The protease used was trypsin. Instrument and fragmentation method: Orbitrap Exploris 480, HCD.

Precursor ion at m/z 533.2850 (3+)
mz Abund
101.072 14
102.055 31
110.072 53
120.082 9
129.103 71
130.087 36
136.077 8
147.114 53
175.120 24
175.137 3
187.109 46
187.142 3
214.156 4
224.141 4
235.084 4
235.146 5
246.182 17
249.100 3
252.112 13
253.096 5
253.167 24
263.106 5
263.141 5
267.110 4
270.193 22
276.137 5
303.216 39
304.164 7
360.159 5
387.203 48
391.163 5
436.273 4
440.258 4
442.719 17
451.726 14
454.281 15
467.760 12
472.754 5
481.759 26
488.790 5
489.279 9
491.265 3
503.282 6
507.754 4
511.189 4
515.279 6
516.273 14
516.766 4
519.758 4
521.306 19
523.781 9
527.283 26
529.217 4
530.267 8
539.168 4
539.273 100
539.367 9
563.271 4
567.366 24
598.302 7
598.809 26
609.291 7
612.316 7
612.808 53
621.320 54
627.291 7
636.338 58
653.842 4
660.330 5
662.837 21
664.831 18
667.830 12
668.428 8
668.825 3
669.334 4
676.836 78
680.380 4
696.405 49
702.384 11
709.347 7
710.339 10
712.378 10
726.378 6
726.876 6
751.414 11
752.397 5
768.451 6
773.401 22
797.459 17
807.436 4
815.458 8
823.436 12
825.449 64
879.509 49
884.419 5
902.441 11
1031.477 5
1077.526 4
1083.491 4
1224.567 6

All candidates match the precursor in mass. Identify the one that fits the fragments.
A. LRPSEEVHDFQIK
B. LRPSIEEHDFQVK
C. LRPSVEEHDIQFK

Best fit: B
The matched b and y ions number 5 for A, 21 for B and 5 for C.

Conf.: 99%
Explained peaks: 147.114: y1, 246.182: y2, 521.306: y4, 636.338: y5, 773.401: y6, 387.203: y6++, 902.441: y7, 451.726: y7++, 1031.477: y8, 664.831: y11++, 270.193: b2, 454.281: b4, 567.366: b5, 696.405: b6, 825.449: b7, 481.759: b8++, 1077.526: b9, 539.273: b9++, 612.808: b10++, 676.836: b11++, 726.378: b12++, 129.103: y1-H2O, 130.087: y1-NH3, 884.419: y7-H2O, 442.719: y7-H2O++, 253.167: b2-NH3, 175.120: b3-H2O++, 436.273: b4-H2O, 807.436: b7-H2O, 472.754: b8-H2O++, 530.267: b9-H2O++, 667.830: b11-H2O++, 539.367: a5, 797.459: a7, 527.283: prec-H2O+++, 249.100: EH-H2O internal, 253.096: HD internal, 263.106: DF internal, 267.110: EH internal, 276.137: FQ internal, 391.163: DFQ internal, 101.072: immonium Q, 102.055: immonium E, 110.072: immonium H, 120.082: immonium F, 726.876: b12++ 13C